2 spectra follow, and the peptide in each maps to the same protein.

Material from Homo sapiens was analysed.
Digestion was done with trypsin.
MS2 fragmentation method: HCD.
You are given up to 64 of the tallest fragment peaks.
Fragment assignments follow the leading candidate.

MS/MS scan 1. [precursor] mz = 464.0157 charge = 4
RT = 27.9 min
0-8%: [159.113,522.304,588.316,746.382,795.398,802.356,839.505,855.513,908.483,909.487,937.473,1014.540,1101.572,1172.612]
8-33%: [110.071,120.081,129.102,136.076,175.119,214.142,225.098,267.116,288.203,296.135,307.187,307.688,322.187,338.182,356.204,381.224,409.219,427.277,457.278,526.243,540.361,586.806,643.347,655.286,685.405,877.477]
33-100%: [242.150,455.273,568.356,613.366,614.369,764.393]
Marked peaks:
110.071,immonium H
136.076,immonium Y
175.119,y1+
225.098,int SH
288.203,y2+
296.135,int ASH
338.182,int SHL
356.204,b3+
409.219,int IASH
427.277,a4+
455.273,b4+
540.361,a5+
568.356,b5+
586.806,y10++
643.347,y11++
746.382,y6-H2O+
764.393,y6+
839.505,b8+
877.477,y7+
1014.540,y8+
1101.572,y9+
1172.612,y10+
Candidate: ARQVLIASHLPSYELR
Confidence in the match: 99%

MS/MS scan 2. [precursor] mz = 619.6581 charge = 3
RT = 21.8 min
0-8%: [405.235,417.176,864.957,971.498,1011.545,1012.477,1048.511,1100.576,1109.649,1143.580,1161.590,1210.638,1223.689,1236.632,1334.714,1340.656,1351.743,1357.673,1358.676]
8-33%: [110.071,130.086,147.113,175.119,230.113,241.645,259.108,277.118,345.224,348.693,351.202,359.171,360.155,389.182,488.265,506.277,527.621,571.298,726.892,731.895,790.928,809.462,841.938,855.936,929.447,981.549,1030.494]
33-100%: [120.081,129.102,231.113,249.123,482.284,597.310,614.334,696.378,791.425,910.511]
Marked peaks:
110.071,immonium H
120.081,immonium F
175.119,y1+
230.113,int TQ
241.645,y4++
249.123,a2+
259.108,b2-H2O+
277.118,b2+
345.224,y3+
348.693,y6++
360.155,b3-H2O+
405.235,y7++
482.284,y4+
527.621,y14+++
597.310,y5+
696.378,y6+
731.895,y13-NH3++
790.928,y14++
791.425,y14++ iso1
809.462,y7+
910.511,y8+
929.447,b8-H2O+
981.549,y9+
1030.494,b9-H2O+
1048.511,b9+
1109.649,y10+
1143.580,b10-H2O+
1161.590,b10+
1223.689,y11+
1334.714,y12-NH3+
1351.743,y12+
1357.673,b12-H2O+
1358.676,b12-H2O+ iso1
Candidate: EFTQQNKATLVDHGIR
Confidence in the match: 99%

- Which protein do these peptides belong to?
  Acetyl-CoA carboxylase 1 (ACACA, Q13085).